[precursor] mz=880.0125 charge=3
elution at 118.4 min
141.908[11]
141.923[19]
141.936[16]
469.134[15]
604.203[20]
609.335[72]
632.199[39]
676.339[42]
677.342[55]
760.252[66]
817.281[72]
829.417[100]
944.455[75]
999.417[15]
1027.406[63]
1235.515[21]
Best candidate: C[Pyro-carbamidomethyl]HMGYQGPLC[Carbamidomethyl]TDC[Carbamidomethyl]MDGYFSSLR (prob. 35%)
Neutral mass: 2637.016 Da
Fragment annotation: 469.134 b4; 604.203 a5; 609.335 y5; 632.199 b5; 760.252 b6; 817.281 b7; 829.417 y7; 944.455 y8; 999.417 a9; 1027.406 b9; 1235.515 y10

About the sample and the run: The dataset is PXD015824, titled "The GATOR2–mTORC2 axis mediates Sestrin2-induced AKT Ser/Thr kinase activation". The material is from Homo sapiens. Recorded for this sample: strain: HepG2; material: cell lysate; extract: anti-Flag pull-down; time: 24 h after adenovirus. enzyme=trypsin. How were the spectra acquired? On Orbitrap Fusion, using HCD.